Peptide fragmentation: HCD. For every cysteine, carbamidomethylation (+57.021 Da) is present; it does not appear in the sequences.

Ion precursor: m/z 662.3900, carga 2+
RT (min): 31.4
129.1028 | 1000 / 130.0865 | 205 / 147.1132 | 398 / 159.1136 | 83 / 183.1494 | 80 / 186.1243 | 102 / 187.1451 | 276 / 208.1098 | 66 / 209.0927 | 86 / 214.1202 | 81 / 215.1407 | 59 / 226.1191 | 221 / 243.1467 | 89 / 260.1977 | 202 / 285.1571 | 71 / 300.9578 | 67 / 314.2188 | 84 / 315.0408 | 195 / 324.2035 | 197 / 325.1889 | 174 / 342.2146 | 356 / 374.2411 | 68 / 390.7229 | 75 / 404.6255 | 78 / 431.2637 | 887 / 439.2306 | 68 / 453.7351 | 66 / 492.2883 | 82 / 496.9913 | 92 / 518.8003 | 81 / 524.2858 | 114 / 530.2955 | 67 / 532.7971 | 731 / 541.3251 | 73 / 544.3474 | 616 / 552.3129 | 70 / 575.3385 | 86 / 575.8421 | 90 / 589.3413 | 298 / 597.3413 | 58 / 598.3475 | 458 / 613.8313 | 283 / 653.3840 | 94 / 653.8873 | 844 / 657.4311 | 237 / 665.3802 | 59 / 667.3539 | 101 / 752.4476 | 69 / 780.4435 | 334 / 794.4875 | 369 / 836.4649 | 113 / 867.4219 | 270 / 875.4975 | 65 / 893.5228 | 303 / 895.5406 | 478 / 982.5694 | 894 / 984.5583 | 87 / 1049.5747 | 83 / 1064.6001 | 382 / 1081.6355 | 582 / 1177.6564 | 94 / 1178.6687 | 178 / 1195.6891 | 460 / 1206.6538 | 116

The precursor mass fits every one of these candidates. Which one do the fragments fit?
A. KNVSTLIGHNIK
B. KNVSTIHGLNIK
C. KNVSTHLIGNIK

The answer is C. b and y ions matched in the spectrum: 17 for A, 20 for B and 23 for C.

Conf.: 90%
Fragment annotation: 129.1028 (y1-H2O), 130.0865 (y1-NH3), 147.1132 (y1), 186.1243 (internal-NV-CO), 214.1202 (internal-NV), 226.1191 (b2-NH3), 243.1467 (b2), 260.1977 (y2), 285.1571 (internal-IGN), 314.2188 (a3), 324.2035 (b3-H2O), 325.1889 (b3-NH3), 342.2146 (b3), 374.2411 (y3), 390.7229 (b7++), 431.2637 (y4), 439.2306 (internal-STHL), 524.2858 (b10-NH3++), 530.2955 (b5), 532.7971 (b10++), 541.3251 (y10++), 544.3474 (y5), 589.3413 (b11++), 598.3475 (y11++), 653.3840 (precursor-H2O++), 653.8873 (precursor-NH3++), 657.4311 (y6), 667.3539 (b6), 752.4476 (a7), 780.4435 (b7), 794.4875 (y7), 893.5228 (b8), 895.5406 (y8), 982.5694 (y9), 1064.6001 (b10), 1081.6355 (y10), 1178.6687 (y11-NH3), 1195.6891 (y11)